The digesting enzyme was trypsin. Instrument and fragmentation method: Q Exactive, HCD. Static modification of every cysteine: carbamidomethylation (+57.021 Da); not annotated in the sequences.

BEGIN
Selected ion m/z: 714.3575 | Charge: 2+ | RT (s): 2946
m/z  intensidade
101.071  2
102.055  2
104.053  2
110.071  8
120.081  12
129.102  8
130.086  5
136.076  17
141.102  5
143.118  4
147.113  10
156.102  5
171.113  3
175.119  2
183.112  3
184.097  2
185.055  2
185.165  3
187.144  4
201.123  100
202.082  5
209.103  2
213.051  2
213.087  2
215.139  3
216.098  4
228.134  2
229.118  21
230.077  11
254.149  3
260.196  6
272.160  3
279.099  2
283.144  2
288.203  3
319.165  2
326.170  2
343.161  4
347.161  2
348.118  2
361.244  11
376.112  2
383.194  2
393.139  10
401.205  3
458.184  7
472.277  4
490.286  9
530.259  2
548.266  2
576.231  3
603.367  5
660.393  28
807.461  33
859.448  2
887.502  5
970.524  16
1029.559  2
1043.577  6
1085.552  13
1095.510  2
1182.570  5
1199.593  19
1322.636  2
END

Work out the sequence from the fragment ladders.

The precursor m/z of 714.3575 at charge 2+ translates to a neutral mass of 1426.700 Da.

Starting from water plus a proton (19.018), the y series reads from the C-terminus:
y1 147.113: +128.095 = K
y2 260.196: +113.083 = L/I
y3 361.244: +101.048 = T
y4 490.286: +129.042 = E
y5 603.367: +113.081 = L/I
y6 660.393: +57.026 = G
y7 807.461: +147.068 = F
y8 970.524: +163.063 = Y
y9 1085.552: +115.028 = D
Last y -> MH+ (whole peptide): 342.16 = an unread stretch

We read the b series from the N-terminus, starting from a proton (1.007):
b2 228.134: +227.127 = a gap, perhaps A + R, or L/I + N, or Q + V
b3 343.161: +115.027 = D
b4 458.184: +115.023 = D

From these steps alone: <gap 227.127>DDYFGLETLK. L is written for L/I.

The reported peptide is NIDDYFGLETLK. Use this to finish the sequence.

227.127 Da is NI, whose residues add up to 227.127.
Peptide mass: 1426.698 Da (calculated).

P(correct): 0.99
Marked peaks: 102.055 -> imm E; 120.081 -> imm F; 129.102 -> y1-18; 130.086 -> y1-17; 136.076 -> imm Y; 147.113 -> y1; 228.134 -> b2; 260.196 -> y2; 343.161 -> b3; 361.244 -> y3; 401.205 -> GLET internal; 458.184 -> b4; 472.277 -> y4-18; 490.286 -> y4; 603.367 -> y5; 660.393 -> y6; 807.461 -> y7; 970.524 -> y8; 1085.552 -> y9; 1182.570 -> y10-18